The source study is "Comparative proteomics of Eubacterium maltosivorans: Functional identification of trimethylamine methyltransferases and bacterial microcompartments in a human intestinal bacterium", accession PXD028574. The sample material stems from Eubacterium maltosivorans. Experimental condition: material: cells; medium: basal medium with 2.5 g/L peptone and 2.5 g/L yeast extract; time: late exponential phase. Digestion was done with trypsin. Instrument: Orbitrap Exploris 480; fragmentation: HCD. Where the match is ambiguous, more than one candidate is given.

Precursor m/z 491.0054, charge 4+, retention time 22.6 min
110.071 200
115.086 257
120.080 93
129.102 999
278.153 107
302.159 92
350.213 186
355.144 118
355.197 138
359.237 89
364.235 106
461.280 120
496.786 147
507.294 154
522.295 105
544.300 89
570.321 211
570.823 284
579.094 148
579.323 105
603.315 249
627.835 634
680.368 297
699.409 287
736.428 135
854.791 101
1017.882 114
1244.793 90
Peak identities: y3 at 359.237, y4 at 522.295, y5 at 579.323, y6 at 680.368, y8++ at 461.280, b3-H2O at 355.144
Rank 1: EGWTPKEPDIKTGYLAR
How sure: 90%
Formula: C89H137N23O27
Theoretical neutral mass: 1960.0054 Da
Intensity explained: 15%
Backbone bonds with an ion: 5 of 16
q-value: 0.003
Source protein: Dihydroxy-acid dehydratase (ilvD, A0A4P9C8D8)
Location: 521-537
Taxon: Eubacterium maltosivorans
Residues whose order the peaks leave open: E1-D9, I10-K11, L15-R17